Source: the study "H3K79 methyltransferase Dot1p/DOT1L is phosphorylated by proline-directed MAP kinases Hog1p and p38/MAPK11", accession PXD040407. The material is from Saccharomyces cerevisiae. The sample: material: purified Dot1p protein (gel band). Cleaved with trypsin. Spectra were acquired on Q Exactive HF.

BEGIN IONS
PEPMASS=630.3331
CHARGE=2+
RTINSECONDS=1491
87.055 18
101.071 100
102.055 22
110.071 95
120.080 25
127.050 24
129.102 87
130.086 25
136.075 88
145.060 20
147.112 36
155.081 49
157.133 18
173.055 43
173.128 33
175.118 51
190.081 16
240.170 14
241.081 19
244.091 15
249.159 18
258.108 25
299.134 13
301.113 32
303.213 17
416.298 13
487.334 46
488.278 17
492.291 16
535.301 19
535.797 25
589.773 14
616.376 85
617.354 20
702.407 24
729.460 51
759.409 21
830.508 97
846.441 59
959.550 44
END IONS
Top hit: GDQETIEALRK (prob. 99%)
Mods: none
Molecular formula: C52H90N16O20
Calculated monoisotopic mass: 1258.6517 Da
Matched intensity: 52%
Cleavages seen: 9 of 10
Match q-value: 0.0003
Protein's organism: Saccharomyces cerevisiae
Neutral mass: 1258.652 Da
Order not fixed by the main ion series: G1-D2
Assigned peaks:
mz,ion
101.07,immonium Q
830.51,y7
129.10,y1-H2O
616.38,y5
729.46,y6
487.33,y4
959.55,y8
173.06,b2
147.11,y1
301.11,b3
130.09,y1-NH3
535.80,y9-NH3(2+)
102.06,immonium E
145.06,a2
535.30,y9-H2O(2+)
303.21,y2
416.30,y3